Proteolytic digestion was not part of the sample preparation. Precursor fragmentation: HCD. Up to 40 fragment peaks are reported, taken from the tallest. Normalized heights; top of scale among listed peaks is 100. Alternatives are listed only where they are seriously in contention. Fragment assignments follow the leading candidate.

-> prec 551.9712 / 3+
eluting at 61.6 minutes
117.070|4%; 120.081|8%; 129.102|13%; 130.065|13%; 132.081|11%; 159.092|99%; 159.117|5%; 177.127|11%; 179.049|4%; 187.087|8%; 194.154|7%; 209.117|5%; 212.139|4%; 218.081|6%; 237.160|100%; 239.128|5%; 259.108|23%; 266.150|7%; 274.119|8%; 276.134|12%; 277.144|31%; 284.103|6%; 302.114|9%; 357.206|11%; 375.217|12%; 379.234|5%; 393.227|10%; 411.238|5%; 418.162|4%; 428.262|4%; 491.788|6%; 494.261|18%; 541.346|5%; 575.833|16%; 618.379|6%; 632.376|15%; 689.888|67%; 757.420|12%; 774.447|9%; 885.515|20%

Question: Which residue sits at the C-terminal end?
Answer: Alanine, symbol A.

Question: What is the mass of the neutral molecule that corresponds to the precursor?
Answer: The expression (m/z − 1.00728) × 3 evaluates to 1652.892 Da.

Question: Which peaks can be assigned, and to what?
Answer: 276.134 is y2, 428.262 is b4, 541.346 is b5, 757.420 is b7, 885.515 is b8, 491.788 is b9^2, 575.833 is b11^2, 632.376 is b12^2, 689.888 is b13^2, 411.238 is b4-NH3, 266.150 is internal PPA, 274.119 is internal DW-CO, 302.114 is internal DW, 379.234 is internal PPAI, 494.261 is internal PPAID, 159.092 is imm W

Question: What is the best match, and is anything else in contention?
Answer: RLASLSEKPPAIDWA
Confidence: 99%